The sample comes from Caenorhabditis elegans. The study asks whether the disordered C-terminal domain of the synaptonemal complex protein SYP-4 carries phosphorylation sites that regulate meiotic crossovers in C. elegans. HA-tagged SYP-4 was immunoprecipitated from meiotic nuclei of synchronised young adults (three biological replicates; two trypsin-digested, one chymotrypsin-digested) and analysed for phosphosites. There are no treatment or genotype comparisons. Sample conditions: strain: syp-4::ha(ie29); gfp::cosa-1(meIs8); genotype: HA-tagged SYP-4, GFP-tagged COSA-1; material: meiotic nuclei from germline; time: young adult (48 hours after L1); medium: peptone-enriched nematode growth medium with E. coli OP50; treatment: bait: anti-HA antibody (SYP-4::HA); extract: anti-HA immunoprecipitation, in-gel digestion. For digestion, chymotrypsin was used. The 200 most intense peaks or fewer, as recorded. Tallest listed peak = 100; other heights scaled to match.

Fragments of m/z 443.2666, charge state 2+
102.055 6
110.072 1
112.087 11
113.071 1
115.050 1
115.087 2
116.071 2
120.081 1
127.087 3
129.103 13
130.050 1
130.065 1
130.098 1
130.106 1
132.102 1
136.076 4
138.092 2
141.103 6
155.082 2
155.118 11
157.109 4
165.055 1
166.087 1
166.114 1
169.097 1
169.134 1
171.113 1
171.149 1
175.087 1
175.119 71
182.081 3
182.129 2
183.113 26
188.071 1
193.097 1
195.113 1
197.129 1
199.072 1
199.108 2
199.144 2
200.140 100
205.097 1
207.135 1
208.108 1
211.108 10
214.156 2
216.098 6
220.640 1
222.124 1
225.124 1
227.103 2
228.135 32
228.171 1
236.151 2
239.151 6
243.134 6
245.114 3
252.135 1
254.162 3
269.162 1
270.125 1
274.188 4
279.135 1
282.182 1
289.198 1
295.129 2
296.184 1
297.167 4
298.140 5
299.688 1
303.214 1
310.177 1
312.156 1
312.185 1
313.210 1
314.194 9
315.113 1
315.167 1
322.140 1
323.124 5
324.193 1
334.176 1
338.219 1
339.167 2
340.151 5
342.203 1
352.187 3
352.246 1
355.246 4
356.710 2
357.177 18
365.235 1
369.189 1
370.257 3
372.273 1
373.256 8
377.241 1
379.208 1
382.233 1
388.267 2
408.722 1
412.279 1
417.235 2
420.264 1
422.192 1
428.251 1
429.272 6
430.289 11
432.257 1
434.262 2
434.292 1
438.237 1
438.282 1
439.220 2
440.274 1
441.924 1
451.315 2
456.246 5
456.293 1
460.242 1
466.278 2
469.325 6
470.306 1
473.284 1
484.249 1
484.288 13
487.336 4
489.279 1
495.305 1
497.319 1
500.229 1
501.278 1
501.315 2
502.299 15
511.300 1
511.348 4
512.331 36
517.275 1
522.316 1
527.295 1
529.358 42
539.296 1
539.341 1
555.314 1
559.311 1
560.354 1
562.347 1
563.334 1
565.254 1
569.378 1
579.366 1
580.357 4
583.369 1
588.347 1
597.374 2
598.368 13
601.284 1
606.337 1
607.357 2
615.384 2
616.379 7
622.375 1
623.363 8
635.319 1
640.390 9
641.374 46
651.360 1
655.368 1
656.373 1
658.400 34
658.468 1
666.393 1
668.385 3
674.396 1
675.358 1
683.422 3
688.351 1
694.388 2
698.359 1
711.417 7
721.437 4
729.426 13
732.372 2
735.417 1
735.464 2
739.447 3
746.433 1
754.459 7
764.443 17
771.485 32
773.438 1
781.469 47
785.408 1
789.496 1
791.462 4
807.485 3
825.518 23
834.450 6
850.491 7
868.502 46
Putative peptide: NLEVVRR
Estimated probability: 99%
Modifications: none; Calculated monoisotopic mass: 884.5192 Da; Precursor error: -0.6 ppm; Share of listed intensity explained: 53%; Cleavages seen: 6 of 6; Protein: Mitochondrial import inner membrane translocase subunit Tim21 (CELE_F32A11.1, O62198); Position in protein: 180-186; Protein's organism: Caenorhabditis elegans; Neutral mass: 884.519 Da; Termini: one end was not made by the enzyme
Matched peaks: [(102.06, "immonium E"), (112.09, "immonium R-17"), (157.11, "y1-18"), (171.15, "internal-VV-28"), (175.12, "y1"), (199.14, "internal-VV"), (200.14, "a2"), (211.11, "b2-17"), (225.12, "internal-LE-18"), (228.14, "b2"), (243.13, "internal-LE"), (313.21, "y2-18"), (314.19, "y2-17"), (324.19, "internal-LEV-18"), (339.17, "b3-18"), (340.15, "b3-17"), (342.20, "internal-LEV"), (355.25, "internal-VVR"), (357.18, "b3"), (377.24, "y6-18(2+)"), (412.28, "y3-18"), (428.25, "a4"), (430.29, "y3"), (434.26, "prec-18(2+)"), (438.24, "b4-18"), (439.22, "b4-17"), (456.25, "b4"), (484.29, "internal-EVVR"), (511.35, "y4-18"), (512.33, "y4-17"), (529.36, "y4"), (555.31, "b5"), (640.39, "y5-18"), (641.37, "y5-17"), (658.40, "y5"), (683.42, "a6"), (694.39, "b6-17"), (711.42, "b6"), (754.46, "y6-17"), (771.49, "y6")]